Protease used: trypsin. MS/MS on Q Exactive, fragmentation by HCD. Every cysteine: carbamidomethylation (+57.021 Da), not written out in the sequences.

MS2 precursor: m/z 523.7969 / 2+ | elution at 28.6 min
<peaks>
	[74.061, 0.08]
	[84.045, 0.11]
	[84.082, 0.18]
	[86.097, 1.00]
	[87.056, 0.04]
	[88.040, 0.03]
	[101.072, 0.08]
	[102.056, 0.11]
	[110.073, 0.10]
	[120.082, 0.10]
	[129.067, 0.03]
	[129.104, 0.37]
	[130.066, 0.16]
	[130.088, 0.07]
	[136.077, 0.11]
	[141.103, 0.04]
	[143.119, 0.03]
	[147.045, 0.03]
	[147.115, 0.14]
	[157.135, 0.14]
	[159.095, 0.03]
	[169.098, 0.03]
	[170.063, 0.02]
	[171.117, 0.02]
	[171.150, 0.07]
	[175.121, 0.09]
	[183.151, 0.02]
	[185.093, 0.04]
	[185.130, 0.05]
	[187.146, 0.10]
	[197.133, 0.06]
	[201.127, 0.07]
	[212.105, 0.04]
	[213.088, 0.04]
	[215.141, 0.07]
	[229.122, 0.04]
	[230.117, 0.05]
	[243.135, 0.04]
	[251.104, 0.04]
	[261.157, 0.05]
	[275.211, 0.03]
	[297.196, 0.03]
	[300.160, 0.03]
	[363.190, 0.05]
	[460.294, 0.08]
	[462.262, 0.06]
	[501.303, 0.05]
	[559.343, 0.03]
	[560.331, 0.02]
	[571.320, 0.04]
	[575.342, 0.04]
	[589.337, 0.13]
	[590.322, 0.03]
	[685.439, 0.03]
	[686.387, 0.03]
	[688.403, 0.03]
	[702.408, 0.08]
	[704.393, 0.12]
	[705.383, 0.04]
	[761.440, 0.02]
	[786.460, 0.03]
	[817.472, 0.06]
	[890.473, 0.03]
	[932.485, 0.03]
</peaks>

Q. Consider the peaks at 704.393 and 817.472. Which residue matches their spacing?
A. Observed 113.079, residue mass 113.084, matched to leucine or isoleucine (L/I).

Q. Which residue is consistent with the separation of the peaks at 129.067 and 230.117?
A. With a residue mass of 101.048, threonine (T) matches the gap of 101.050.

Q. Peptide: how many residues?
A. It has 10 residues.

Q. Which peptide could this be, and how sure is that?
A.
  GATLEIVTDK, probability 90%

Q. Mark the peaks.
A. imm T 74.06, imm E-H2O 84.05, imm K-NH3 84.08, imm L/I 86.10, imm D 88.04, a2 101.07, imm E 102.06, b2 129.07, y1-H2O 129.10, y1-NH3 130.09, y1 147.12, b3-H2O 212.11, b3 230.12, y3 363.19, y4 462.26, y5 575.34, y6-H2O 686.39, y6 704.39, y7 817.47

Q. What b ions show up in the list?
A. b2 and b3.

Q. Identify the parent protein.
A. Eukaryotic peptide chain release factor subunit 1 (ETF1, P62495), residues 386 to 395.